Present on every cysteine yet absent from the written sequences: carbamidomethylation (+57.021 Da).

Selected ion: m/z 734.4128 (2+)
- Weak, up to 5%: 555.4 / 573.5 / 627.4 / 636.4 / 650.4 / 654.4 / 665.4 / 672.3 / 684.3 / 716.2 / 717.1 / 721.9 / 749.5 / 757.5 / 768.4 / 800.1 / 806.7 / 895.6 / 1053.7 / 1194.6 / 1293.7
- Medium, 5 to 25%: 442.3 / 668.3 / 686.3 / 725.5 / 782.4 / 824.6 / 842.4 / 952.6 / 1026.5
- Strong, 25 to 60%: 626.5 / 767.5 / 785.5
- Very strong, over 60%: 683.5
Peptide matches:
1) ITAETGLVGPSPAVR (confidence 0.99)
Modified residues: none
Precursor error: +1.2 ppm
Explained intensity: 91%
Backbone bonds with an ion: 9 of 14
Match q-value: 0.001
Neutral mass: 1466.811 Da
Termini: one end was not made by the enzyme
Order taken from the database: I1-E4, P10-S11, P12-A13
Peak assignments:
ion	m/z
y4	442.3
y6	626.5
b7-H2O	668.3
y7	683.5
b7	686.3
precursor-H2O++	725.5
b8-H2O	767.5
b8-H2O isotope	768.4
y8	782.4
b8	785.5
b9-H2O	824.6
b9	842.4
y9	895.6
y10	952.6
b11	1026.5
y11	1053.7
b13	1194.6
b14	1293.7

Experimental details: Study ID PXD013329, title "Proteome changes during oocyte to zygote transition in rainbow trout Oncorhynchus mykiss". Taxonomy: Oncorhynchus mykiss. The study measures proteome changes in rainbow trout eggs across the oocyte-to-zygote transition using label-free quantification. Eggs from six females were sampled unfertilized and at 50 min, 200 min and 15 h after fertilization. Recorded for this sample: material: egg; extract: 1% SDS lysate, in-gel trypsin digest. Digestion enzyme: trypsin. Acquisition details: instrument LTQ Orbitrap Elite, fragmentation CID. Fragment m/z values are accurate only to about 0.5.